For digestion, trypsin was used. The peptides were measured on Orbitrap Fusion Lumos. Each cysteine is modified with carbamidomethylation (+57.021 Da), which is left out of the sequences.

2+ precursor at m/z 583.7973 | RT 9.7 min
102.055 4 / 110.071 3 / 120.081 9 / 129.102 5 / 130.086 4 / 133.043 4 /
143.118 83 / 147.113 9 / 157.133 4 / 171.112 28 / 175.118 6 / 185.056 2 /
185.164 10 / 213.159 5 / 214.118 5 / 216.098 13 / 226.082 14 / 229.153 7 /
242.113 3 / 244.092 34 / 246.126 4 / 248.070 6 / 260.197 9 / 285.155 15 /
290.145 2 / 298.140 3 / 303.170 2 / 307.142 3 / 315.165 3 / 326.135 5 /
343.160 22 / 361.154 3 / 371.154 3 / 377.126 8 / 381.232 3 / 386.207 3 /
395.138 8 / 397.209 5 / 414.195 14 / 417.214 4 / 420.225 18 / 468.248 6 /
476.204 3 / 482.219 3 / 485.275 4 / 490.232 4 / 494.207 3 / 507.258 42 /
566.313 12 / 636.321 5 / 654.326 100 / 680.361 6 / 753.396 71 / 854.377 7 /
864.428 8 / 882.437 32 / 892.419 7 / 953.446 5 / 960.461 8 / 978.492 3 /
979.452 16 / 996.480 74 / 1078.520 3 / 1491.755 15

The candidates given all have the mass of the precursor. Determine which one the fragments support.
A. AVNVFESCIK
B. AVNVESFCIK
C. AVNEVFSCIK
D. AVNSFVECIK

C, that is, AVNEVFSCIK.

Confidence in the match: 0.99
Peak assignments: 102.06 imm E, 120.08 imm F, 129.10 y(1)-H2O, 130.09 y(1)-NH3, 133.04 imm C(cam), 143.12 a(2), 147.11 y(1), 171.11 b(2), 214.12 internal-VN, 216.10 internal-NE-CO, 226.08 internal-NE-H2O, 244.09 internal-NE, 248.07 internal-SC, 260.20 y(2), 285.16 b(3), 343.16 internal-VNE, 361.15 internal-SCI, 377.13 internal-FSC-H2O, 395.14 internal-FSC, 414.20 b(4), 420.23 y(3), 490.23 y(4)-NH3, 494.21 internal-VFSC, 507.26 y(4), 636.32 y(5)-H2O, 654.33 y(5), 753.40 y(6), 864.43 y(7)-H2O, 882.44 y(7), 979.45 y(8)-NH3, 996.48 y(8), 1078.52 y(9)-NH3